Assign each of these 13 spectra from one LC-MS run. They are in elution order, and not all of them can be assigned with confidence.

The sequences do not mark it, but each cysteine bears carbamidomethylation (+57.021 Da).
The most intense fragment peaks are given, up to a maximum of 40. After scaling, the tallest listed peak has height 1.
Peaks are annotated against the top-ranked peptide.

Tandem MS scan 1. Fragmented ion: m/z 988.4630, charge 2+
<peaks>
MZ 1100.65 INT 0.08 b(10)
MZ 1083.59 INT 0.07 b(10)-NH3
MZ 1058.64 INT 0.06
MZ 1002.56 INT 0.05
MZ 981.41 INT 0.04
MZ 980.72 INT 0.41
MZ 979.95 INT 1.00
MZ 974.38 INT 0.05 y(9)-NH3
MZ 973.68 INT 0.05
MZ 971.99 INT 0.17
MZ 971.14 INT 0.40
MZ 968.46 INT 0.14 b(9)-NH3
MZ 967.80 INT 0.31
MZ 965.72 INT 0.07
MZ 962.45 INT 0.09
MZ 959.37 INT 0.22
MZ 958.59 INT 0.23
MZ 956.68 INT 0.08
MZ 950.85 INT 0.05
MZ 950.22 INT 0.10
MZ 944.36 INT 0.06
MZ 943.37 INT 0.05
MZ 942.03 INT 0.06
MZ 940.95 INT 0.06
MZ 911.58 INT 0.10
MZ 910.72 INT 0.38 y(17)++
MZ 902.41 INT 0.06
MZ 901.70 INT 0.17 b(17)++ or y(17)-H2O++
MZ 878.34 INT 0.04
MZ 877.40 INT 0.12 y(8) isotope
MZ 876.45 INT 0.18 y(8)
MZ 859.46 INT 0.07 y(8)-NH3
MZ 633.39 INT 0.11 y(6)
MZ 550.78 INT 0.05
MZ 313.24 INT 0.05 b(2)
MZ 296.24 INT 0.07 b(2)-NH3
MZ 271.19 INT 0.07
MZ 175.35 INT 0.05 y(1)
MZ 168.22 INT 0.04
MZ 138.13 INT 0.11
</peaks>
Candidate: RRPSGSEQSDNESVQSGR
How sure: probable
Share of listed intensity explained: 27%

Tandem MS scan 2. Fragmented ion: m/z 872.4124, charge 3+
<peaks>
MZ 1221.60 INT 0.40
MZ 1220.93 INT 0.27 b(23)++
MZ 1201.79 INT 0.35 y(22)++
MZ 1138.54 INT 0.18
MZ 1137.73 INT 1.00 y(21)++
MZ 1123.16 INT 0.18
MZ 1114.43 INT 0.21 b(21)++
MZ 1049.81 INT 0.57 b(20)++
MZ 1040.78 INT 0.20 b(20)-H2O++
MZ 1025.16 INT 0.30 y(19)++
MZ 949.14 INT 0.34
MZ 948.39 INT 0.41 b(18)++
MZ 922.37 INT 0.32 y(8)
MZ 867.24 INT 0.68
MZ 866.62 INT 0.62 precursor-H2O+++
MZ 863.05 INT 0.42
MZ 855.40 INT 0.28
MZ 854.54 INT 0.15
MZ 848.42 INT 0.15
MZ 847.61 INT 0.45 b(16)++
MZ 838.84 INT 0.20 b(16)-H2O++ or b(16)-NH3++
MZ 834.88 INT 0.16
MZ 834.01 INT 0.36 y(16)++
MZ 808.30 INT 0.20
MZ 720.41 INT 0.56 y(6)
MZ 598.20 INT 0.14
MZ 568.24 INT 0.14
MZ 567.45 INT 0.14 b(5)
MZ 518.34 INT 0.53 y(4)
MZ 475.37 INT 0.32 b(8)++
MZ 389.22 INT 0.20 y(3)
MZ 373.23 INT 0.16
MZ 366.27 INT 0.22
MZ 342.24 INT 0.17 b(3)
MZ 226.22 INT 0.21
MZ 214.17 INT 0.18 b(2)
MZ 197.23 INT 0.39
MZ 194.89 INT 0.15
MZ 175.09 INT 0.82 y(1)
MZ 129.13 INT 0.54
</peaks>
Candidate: GRKPKPERPPSSSSSDSDSDEVDR
How sure: probable
Share of listed intensity explained: 62%

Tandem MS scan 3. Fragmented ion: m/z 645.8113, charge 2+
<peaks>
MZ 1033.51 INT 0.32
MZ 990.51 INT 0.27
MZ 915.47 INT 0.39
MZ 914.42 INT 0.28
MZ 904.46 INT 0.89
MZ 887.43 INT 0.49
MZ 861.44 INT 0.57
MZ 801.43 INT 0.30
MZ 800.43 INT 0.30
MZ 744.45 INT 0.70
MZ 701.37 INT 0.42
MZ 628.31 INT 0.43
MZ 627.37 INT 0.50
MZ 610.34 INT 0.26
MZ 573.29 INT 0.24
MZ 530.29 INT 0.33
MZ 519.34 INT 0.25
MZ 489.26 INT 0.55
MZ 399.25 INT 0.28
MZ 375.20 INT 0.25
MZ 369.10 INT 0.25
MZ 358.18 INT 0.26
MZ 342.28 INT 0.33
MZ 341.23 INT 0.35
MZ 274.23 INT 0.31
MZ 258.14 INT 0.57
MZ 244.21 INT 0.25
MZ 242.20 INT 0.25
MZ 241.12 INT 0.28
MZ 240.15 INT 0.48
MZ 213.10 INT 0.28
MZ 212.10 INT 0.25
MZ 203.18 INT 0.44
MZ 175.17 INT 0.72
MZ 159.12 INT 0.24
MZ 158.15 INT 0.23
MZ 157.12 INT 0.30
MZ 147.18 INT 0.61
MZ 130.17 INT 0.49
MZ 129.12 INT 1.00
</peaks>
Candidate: unassigned

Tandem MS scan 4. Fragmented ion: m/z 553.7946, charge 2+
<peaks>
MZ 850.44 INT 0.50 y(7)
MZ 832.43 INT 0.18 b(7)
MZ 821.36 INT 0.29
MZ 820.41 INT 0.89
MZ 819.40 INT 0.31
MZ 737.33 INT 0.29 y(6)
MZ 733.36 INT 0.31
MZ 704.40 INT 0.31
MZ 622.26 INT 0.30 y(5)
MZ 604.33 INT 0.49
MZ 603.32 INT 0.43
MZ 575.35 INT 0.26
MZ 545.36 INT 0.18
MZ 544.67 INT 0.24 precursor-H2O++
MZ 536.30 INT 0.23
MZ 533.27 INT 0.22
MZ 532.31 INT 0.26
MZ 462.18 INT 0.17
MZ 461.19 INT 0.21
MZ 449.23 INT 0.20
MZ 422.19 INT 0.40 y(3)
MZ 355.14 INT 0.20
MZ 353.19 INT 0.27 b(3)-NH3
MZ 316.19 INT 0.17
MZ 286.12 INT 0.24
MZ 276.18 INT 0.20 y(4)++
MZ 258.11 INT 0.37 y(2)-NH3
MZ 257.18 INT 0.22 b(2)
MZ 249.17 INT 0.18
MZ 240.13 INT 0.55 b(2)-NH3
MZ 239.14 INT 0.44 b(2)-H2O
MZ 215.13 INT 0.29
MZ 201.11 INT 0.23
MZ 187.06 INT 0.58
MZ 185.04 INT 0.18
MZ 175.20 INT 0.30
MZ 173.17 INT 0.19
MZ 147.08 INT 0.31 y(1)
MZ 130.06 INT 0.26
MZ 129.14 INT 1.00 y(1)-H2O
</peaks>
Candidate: QKLDAEFQK
How sure: secure
Share of listed intensity explained: 41%

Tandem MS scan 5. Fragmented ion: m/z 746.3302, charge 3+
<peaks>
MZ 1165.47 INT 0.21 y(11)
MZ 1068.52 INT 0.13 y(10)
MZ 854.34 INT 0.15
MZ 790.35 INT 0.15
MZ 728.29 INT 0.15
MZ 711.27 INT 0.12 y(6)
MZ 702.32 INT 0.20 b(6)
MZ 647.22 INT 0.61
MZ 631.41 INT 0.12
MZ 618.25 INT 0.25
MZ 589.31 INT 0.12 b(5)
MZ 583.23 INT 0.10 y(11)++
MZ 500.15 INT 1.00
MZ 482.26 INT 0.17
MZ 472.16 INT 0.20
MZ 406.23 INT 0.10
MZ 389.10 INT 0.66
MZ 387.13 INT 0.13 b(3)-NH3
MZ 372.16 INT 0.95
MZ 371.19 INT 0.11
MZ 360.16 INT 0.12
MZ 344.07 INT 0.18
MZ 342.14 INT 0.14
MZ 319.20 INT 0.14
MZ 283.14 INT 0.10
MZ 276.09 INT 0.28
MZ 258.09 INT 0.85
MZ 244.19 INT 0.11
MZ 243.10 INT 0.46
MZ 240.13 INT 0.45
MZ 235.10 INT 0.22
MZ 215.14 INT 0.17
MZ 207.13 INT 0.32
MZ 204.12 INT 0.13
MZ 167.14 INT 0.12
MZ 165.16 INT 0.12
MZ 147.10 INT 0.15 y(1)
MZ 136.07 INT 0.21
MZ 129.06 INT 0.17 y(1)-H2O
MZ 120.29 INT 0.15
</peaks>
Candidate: CENQGLVEAAPGTAQSDTTCK
How sure: probable
Share of listed intensity explained: 13%

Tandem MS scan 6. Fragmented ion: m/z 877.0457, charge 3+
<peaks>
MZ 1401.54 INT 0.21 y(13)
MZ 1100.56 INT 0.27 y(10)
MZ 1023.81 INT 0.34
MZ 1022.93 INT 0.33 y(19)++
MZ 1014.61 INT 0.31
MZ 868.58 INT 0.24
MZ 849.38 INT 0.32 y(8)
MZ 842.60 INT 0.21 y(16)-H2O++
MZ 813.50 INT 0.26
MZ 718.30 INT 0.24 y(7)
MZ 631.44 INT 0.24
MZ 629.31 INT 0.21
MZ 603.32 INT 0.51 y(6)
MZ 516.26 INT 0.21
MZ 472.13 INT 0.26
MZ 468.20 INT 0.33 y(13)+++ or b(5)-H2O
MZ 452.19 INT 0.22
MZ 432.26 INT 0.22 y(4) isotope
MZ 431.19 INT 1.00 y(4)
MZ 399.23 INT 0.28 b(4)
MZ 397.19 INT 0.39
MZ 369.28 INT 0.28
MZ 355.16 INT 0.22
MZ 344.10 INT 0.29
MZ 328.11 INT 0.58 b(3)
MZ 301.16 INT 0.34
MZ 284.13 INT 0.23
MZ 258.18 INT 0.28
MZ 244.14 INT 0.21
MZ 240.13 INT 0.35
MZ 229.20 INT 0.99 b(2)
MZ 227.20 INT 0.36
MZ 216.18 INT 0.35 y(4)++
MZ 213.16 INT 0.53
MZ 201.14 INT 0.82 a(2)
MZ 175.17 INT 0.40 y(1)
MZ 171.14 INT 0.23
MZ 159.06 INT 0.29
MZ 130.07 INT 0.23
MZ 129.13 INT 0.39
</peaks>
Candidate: DLVASVPDMQGDGEDNHMDGDKGAR
How sure: probable
Share of listed intensity explained: 51%

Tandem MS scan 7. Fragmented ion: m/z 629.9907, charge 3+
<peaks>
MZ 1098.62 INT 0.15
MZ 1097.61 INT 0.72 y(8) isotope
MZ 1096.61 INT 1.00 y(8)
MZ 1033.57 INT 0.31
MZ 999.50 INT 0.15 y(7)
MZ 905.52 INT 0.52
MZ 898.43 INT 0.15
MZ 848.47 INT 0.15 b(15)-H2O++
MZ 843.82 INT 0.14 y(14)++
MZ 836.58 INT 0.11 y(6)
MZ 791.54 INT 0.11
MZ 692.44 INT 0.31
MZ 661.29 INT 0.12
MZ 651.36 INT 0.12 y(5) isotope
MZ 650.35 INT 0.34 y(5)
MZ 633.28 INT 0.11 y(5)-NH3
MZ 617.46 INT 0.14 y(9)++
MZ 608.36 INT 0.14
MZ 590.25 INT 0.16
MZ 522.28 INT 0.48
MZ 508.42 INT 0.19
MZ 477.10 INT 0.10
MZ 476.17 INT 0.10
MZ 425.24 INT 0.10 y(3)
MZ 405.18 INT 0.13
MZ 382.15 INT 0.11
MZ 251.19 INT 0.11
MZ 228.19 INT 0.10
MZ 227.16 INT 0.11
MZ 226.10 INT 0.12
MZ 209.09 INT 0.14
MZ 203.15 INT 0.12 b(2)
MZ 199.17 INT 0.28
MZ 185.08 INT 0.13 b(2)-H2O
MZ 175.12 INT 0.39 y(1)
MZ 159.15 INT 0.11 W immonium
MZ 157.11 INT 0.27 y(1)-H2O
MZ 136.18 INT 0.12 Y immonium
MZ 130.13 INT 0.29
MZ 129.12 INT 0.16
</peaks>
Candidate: TTNAGPLHPYWPQHLR
How sure: secure
Share of listed intensity explained: 49%

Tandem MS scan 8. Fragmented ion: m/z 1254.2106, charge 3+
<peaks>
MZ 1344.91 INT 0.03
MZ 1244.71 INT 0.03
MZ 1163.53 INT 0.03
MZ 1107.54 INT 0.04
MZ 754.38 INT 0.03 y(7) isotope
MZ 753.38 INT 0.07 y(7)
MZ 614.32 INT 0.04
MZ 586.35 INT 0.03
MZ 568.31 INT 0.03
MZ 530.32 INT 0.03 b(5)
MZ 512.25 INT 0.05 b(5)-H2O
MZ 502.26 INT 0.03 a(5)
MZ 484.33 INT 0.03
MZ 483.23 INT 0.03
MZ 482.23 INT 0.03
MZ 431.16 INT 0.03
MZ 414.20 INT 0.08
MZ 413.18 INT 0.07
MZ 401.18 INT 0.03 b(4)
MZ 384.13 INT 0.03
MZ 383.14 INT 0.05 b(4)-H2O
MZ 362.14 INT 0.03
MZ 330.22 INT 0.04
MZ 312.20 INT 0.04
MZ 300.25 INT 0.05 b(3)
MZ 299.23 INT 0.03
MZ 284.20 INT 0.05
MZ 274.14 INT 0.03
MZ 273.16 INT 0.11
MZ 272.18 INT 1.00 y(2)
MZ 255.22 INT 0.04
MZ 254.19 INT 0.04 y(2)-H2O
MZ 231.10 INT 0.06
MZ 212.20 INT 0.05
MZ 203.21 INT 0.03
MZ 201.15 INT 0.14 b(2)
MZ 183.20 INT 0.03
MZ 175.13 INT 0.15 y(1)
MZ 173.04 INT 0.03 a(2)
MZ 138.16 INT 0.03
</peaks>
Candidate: AEVTEMPNSDSLPEDAEVHCDSAAVSHEPTPADPR
How sure: uncertain

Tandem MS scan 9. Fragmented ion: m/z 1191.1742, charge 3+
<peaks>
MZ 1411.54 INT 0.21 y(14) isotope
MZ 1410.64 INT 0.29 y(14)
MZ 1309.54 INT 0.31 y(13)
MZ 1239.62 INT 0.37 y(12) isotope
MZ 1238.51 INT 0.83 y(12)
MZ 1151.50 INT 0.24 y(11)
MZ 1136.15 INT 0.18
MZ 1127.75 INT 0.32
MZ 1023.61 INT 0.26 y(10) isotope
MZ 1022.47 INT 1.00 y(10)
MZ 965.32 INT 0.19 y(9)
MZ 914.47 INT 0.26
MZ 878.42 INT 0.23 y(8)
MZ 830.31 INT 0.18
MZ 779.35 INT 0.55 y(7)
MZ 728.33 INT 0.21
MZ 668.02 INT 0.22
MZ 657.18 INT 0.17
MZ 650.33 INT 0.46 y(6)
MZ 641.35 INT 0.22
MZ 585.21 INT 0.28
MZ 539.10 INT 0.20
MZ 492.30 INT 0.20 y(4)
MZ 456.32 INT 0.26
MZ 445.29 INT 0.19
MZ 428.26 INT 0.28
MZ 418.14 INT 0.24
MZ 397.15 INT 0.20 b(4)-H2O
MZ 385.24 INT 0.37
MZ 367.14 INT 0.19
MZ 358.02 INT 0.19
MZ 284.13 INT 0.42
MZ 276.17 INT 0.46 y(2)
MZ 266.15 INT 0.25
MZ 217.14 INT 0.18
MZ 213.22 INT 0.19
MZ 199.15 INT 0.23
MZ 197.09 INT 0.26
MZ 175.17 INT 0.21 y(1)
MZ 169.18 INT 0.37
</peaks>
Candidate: SMPVSLEDSGEPTSCPATDAETASEGSVESASETR
How sure: probable
Share of listed intensity explained: 50%

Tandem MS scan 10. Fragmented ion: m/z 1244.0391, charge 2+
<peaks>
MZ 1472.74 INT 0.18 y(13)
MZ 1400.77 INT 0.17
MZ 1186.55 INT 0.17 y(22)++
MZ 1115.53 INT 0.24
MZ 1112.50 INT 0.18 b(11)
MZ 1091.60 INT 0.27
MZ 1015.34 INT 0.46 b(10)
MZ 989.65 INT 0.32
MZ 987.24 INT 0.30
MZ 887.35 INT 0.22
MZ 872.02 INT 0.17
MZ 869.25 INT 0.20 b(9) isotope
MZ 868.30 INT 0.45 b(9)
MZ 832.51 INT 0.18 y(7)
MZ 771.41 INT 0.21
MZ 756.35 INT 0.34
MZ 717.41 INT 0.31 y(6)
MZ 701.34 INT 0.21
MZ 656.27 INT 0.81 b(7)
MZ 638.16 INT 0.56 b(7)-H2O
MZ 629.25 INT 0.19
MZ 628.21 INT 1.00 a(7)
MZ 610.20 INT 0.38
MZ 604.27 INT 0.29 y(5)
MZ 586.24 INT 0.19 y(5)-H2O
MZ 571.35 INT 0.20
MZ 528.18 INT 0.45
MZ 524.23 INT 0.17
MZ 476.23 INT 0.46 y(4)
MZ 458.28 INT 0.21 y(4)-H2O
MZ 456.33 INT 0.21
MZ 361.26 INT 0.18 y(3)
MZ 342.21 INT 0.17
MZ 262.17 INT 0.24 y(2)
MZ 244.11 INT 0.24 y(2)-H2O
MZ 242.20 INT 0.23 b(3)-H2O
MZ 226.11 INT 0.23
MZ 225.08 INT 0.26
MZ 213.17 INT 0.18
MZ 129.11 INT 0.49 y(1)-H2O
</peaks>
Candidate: DGSGDSHPDFPEDADIDLKDVDK
How sure: secure
Share of listed intensity explained: 59%

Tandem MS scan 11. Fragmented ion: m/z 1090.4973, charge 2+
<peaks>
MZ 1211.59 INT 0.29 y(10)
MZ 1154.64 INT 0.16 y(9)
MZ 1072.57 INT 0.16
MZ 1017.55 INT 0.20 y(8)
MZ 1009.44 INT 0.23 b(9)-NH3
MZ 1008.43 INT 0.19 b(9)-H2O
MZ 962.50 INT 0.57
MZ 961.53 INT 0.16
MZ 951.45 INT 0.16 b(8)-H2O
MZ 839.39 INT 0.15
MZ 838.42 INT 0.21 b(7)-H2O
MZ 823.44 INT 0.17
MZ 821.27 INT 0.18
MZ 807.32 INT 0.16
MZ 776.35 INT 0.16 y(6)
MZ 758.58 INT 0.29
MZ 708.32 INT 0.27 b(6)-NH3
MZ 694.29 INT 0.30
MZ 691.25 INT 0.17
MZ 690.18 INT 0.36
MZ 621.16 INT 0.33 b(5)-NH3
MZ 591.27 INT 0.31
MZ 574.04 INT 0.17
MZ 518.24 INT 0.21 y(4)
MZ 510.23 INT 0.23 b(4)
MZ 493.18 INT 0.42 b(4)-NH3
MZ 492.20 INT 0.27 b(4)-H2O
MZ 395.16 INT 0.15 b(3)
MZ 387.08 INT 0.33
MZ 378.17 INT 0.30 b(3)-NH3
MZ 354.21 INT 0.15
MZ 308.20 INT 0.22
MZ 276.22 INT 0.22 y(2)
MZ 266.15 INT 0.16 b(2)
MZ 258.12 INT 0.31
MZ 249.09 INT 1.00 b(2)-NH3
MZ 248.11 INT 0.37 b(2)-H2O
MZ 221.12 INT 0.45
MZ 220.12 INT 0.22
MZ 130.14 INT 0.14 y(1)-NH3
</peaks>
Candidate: QHEDQSMIGHLQEELEEK
How sure: secure
Share of listed intensity explained: 54%

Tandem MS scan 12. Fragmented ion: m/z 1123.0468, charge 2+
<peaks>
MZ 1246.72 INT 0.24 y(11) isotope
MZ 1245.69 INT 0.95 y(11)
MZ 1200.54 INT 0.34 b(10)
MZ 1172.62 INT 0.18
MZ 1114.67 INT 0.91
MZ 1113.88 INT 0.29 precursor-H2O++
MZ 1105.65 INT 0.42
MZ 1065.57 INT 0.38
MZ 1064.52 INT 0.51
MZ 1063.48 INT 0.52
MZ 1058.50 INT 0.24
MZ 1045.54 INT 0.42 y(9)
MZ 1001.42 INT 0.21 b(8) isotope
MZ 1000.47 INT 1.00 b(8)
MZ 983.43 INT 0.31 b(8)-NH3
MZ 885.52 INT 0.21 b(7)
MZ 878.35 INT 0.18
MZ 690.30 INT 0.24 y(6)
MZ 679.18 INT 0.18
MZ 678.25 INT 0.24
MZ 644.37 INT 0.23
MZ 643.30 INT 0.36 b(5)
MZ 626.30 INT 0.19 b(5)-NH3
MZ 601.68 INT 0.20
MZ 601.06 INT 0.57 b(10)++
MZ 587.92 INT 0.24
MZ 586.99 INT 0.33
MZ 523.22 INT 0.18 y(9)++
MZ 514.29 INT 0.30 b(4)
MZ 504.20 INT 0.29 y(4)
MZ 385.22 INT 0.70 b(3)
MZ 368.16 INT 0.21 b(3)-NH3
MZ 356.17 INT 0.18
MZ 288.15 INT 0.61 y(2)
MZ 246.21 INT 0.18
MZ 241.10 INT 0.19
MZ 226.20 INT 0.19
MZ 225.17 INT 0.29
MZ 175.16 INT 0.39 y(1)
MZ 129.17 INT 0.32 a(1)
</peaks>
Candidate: RLDEELEDAEKNLGESEIR
How sure: secure
Share of listed intensity explained: 59%

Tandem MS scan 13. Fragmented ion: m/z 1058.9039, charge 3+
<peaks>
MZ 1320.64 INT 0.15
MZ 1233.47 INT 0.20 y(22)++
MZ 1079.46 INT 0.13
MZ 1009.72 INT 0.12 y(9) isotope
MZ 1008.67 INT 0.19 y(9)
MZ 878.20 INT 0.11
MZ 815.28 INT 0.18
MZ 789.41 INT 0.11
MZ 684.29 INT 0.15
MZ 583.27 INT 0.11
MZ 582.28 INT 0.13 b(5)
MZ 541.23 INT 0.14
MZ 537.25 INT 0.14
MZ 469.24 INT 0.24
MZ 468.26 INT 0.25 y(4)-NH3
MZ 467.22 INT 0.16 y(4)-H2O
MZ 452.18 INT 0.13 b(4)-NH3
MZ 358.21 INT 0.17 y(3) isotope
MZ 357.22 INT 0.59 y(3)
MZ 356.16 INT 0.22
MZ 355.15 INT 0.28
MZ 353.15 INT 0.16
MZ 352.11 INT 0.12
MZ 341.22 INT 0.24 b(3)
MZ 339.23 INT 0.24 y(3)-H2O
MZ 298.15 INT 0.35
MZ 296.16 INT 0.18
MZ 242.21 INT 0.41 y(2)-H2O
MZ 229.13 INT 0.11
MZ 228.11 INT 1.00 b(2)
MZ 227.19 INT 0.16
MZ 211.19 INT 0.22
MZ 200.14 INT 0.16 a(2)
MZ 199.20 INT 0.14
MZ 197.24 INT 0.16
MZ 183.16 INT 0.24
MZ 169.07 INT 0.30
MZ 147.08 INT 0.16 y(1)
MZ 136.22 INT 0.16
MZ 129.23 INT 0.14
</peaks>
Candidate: LNIQLQPEQLDCGAAHLQHPLSILQPLK
How sure: probable
Share of listed intensity explained: 48%

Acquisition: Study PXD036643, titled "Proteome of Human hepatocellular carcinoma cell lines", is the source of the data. The sample was obtained from Homo sapiens. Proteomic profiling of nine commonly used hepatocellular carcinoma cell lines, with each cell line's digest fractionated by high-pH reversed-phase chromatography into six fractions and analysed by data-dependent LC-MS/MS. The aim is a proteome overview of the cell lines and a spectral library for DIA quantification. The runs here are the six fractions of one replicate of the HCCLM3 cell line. The sample: run type: fraction series; strain: HCCLM3; material: cultured cells; health: hepatocellular carcinoma; medium: DMEM with 10% fetal bovine serum; extract: whole-cell lysate tryptic peptides, high-pH reversed-phase fractionated; fraction: 1. Proteins were digested with trypsin. Fragmentation by HCD; spectra measured on Q Exactive HF. Low-resolution MS/MS; allow 0.5 m/z on fragment masses.